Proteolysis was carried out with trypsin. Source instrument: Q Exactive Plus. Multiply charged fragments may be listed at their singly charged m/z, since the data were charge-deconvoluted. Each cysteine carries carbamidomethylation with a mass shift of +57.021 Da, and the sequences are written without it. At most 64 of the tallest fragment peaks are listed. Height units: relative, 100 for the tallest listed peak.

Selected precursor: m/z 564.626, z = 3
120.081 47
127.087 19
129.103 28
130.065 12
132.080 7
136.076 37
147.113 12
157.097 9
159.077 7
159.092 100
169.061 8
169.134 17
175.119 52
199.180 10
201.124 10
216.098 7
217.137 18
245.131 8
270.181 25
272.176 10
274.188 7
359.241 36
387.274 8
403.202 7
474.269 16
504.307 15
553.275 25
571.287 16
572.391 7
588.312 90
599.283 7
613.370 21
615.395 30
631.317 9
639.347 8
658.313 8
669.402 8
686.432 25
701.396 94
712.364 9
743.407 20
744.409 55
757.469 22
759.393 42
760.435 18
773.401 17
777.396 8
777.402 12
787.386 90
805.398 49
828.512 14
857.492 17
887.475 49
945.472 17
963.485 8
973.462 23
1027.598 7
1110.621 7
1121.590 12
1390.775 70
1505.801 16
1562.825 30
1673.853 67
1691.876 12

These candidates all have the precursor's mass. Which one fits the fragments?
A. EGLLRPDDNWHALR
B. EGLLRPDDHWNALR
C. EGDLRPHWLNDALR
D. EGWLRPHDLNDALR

Option C. Totals of matched b and y ions: 5 for A, 5 for B, 14 for C and 8 for D.

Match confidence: 0.99
What each peak is:
159.077: a_2
159.092: imm W
169.061: b_2-H2O
175.119: y_1
359.241: y_3
403.202: b_7^2
474.269: y_4
504.307: int LRPH
553.275: b_5-H2O
571.287: b_5
588.312: y_5
639.347: y_10^2
658.313: b_11-H2O^2
701.396: y_6
773.401: y_13-NH3^2
777.402: a_7
787.386: b_7-H2O
805.398: b_7
887.475: y_7
973.462: b_8-H2O
1121.590: y_9
1390.775: y_11
1505.801: y_12
1562.825: y_13
1691.876: prec